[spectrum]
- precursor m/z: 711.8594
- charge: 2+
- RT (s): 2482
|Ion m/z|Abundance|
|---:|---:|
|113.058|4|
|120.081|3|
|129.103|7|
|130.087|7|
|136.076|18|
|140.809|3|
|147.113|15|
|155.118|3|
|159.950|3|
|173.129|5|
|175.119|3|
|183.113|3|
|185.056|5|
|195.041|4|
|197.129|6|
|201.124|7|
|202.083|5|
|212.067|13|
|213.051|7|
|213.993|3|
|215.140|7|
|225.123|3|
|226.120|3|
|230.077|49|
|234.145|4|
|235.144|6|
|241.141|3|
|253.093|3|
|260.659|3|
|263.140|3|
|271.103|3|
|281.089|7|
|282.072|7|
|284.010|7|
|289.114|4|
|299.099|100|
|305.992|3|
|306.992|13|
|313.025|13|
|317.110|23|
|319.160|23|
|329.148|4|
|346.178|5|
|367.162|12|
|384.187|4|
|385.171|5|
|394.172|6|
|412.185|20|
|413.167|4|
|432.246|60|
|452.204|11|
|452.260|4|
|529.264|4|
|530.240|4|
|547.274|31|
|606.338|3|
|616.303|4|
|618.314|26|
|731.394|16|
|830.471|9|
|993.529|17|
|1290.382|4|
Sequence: DNSIYVLAN(+0.98)LGDK - 99%
Mods: deamidation on N9
Mass error: +0.3 ppm
Matched intensity: 73%
Bond coverage: 10 of 12
Protein match: Pantetheine hydrolase VNN2 (VNN2, O95498)
Measured neutral mass: 1421.704 Da
Order not shown by the fragments: D1-N2, G11-D12
Explained peaks: y1-H2O 129.103 | y1-NH3 130.087 | imm(Y) 136.076 | y1 147.113 | internal SI-CO 173.129 | internal SI-H2O 183.113 | internal SI 201.124 | a2 202.083 | b2-H2O 212.067 | b2-NH3 213.051 | b2 230.077 | internal YV-CO 235.144 | internal YV 263.140 | a3 289.114 | b3-H2O 299.099 | b3 317.110 | y3 319.160 | b4-H2O 412.185 | b4-NH3 413.167 | y4 432.246 | y5-H2O 529.264 | y5 547.274 | y6 618.314 | y7 731.394 | y8 830.471 | y9 993.529

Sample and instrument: Species sampled: Homo sapiens. Protease: trypsin. Fragmented using HCD.